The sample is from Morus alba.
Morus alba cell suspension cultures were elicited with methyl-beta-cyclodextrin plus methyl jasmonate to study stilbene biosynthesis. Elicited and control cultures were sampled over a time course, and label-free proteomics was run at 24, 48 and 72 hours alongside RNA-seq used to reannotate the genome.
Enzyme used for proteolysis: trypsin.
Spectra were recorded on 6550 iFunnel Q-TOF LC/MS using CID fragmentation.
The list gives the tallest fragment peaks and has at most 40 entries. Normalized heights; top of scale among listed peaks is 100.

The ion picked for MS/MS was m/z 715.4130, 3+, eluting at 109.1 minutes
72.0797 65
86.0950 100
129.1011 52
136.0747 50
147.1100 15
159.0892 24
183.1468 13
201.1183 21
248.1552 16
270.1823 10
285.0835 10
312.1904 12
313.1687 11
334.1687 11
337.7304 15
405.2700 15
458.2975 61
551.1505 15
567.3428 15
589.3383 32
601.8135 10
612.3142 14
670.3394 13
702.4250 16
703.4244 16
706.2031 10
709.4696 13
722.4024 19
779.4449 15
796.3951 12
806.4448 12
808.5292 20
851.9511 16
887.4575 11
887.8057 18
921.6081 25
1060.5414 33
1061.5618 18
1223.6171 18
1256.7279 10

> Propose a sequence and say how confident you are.
IKPSLVAVLYGDWIMPLTK (prob. 99%)

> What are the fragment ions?
y1 +K at 147.1100, y4 +PLT at 458.2975, y5 +M at 589.3383, y6 +I at 702.4250, y9 +GDW at 1060.5414, y10 +Y at 1223.6171, y10++ at 612.3142, b5++ at 270.1823, b7 +VA at 709.4696, b8 +V at 808.5292, b9 +L at 921.6081, b12 +YGD at 1256.7279, y1-H2O at 129.1011, int PLT at 312.1904, imm(V) at 72.0797, imm(L/I) at 86.0950, imm(Y) at 136.0747, imm(W) at 159.0892